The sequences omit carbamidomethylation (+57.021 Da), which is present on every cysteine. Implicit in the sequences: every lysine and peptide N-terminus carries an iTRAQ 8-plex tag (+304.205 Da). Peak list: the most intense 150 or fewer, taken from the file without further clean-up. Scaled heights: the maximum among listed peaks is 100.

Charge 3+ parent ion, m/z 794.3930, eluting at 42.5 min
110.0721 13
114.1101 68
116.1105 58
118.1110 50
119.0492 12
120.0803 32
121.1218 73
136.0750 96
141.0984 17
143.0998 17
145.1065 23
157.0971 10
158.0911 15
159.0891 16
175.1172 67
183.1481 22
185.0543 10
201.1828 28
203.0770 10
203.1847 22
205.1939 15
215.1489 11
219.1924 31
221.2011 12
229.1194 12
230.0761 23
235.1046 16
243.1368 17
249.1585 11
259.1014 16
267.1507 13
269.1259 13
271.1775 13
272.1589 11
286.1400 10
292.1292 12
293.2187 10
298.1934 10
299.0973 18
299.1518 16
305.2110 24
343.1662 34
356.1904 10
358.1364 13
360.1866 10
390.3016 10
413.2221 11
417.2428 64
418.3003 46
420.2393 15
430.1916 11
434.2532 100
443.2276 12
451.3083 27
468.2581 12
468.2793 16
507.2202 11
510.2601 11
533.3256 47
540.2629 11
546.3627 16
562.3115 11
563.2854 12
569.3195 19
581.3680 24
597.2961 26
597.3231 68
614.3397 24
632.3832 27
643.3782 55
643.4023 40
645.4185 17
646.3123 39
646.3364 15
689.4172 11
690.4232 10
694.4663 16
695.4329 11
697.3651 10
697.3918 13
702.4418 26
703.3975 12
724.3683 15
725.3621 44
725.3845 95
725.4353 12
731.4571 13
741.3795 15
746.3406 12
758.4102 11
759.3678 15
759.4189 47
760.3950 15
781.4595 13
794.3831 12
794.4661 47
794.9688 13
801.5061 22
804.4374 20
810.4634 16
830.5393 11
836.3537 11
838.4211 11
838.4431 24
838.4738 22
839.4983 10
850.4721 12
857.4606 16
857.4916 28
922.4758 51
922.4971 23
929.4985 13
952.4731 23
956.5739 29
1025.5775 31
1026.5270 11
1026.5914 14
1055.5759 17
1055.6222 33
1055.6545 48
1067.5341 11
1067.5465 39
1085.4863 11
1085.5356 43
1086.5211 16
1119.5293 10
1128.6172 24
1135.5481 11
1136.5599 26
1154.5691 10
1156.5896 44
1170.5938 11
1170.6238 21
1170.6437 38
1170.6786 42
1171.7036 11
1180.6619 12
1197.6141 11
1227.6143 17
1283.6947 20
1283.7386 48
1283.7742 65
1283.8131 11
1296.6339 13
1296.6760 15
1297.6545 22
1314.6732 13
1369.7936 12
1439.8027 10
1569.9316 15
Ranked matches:
#1 EYQLNDSAAYYLNDLER	very strong
Modified residues: only the fixed ones
Calculated monoisotopic mass: 2380.1490 Da
Precursor error: +3.4 ppm
Cleavages seen: 13 of 16
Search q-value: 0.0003
Protein: Guanine nucleotide-binding protein G(i) subunit alpha-2 (GNAI2, A0ABI8ARD0)
What each peak is: 114.1101 tag reporter, 116.1105 tag reporter, 118.1110 tag reporter, 121.1218 tag reporter, 136.0750 Imm-Y, 158.0911 y(1)-NH3, 175.1172 y(1), 343.1662 int. LND, 417.2428 y(3), 434.2532 b(1), 569.3195 a(2), 597.3231 b(2), 646.3123 y(5), 697.3918 a(3), 725.3845 b(3), 741.3795 y(6)-H2O, 759.4189 y(6), 838.4738 b(4), 922.4758 y(7), 1067.5465 b(6), 1085.5356 y(8), 1136.5599 b(7)-H2O, 1154.5691 b(7), 1156.5896 y(9), 1227.6143 y(10), 1296.6339 b(9)

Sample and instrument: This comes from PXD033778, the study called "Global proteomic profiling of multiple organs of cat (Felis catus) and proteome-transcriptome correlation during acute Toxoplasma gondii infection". The analysed material came from Felis catus. Cats were orally infected with Toxoplasma gondii PRU cysts or given PBS, and six organs were harvested on day 7 post-infection. iTRAQ 8-plex proteomics compared infected and control cats in each organ. Sample conditions: time: 7 days post-infection. The digestion used trypsin. Instrument used: TripleTOF 5600.